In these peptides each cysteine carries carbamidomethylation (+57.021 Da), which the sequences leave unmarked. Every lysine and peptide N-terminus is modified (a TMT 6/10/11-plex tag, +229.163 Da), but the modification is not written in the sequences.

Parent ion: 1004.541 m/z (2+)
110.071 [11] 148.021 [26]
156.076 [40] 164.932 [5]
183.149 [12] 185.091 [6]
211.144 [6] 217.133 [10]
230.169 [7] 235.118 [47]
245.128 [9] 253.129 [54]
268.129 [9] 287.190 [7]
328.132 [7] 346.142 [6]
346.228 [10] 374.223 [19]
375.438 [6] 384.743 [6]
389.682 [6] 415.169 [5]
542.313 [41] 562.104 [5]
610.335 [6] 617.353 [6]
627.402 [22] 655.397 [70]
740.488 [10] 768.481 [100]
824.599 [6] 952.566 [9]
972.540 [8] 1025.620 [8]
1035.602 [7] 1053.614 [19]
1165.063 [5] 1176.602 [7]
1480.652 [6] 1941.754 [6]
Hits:
1) GSPALLPSTPTM(ox)PLFPH [75%]
2) GSPALLPSTP(ox)TMPLFPH [25%]
Localization is not certain.
Measured neutral mass: 2007.067 Da
Fragment annotation (best match): 156.08 y1 | 253.13 y2 | 610.34 y5 | 287.19 b1 | 374.22 b2 | 542.31 b4 | 655.40 b5 | 768.48 b6 | 952.57 b8 | 1053.61 b9 | 235.12 y2-H2O | 1176.60 y11-CH4SO | 1035.60 b9-H2O | 346.23 a2 | 627.40 a5 | 740.49 a6 | 1025.62 a9 | 972.54 parent-CH4SO^2 | 183.15 int LP-CO | 185.09 int SP | 211.14 int LP | 217.13 int FP-CO | 245.13 int FP | 328.13 int PTM(ox)-H2O | 346.14 int PTM(ox) | 110.07 imm H | 230.17 intact tag

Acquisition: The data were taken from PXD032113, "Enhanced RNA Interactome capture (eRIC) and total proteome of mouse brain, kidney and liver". The sample derives from Mus musculus. Experimental condition: strain: C57BL/6J; genotype: wild type. The protease here was trypsin. Spectra were acquired on Orbitrap Fusion Lumos.